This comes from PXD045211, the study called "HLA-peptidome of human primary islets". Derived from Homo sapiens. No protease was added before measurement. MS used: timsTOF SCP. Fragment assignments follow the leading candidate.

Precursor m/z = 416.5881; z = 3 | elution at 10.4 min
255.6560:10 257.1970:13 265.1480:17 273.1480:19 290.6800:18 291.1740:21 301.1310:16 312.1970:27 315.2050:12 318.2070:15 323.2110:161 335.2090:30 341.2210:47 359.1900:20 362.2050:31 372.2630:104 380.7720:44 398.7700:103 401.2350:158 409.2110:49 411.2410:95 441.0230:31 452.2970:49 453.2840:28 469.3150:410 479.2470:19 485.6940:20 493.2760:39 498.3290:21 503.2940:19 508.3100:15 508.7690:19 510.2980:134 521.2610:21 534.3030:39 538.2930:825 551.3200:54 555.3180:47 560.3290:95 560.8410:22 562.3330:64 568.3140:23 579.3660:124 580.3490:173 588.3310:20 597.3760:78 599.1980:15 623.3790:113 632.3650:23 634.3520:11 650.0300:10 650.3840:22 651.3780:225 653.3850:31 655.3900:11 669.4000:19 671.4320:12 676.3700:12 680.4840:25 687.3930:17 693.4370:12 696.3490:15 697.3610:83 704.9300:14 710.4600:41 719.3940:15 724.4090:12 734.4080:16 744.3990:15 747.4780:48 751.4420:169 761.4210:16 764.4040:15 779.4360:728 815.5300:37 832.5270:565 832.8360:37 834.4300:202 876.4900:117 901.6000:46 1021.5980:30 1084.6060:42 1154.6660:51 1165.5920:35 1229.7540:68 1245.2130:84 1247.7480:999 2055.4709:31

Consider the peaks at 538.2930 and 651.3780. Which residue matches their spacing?
The distance between the peaks is 113.0850, which fits the residue mass of leucine or isoleucine (L/I), 113.0841.

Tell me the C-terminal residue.
Lysine [K].

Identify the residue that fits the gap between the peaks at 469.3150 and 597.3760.
Subtraction gives 128.0610, which matches the residue mass of glutamine (Q) (128.0586).

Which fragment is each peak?
372.2630 [y3], 469.3150 [y4], 597.3760 [y5], 710.4600 [y6], 401.2350 [b3], 538.2930 [b4], 651.3780 [b5], 779.4360 [b6], 876.4900 [b7], 551.3200 [b9++], 257.1970 [y2-H2O], 580.3490 [y5-NH3], 290.6800 [y5-NH3++], 693.4370 [y6-NH3], 521.2610 [b4-NH3], 634.3520 [b5-NH3], 761.4210 [b6-H2O], 1084.6060 [b9-NH3], 510.2980 [a4], 623.3790 [a5], 751.4420 [a6], 1247.7480 [p], 323.2110 [int PPK]

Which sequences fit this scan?
RLMHIQPPKK
Assignment confidence: 0.99

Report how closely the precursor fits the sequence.
Referenced to the computed m/z of 416.5850, the error is +7.4 ppm.

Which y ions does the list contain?
y3, y4, y5 and y6.

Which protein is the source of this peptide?
Mediator of RNA polymerase II transcription subunit 19 (MED19, A0JLT2), residues 164 to 173.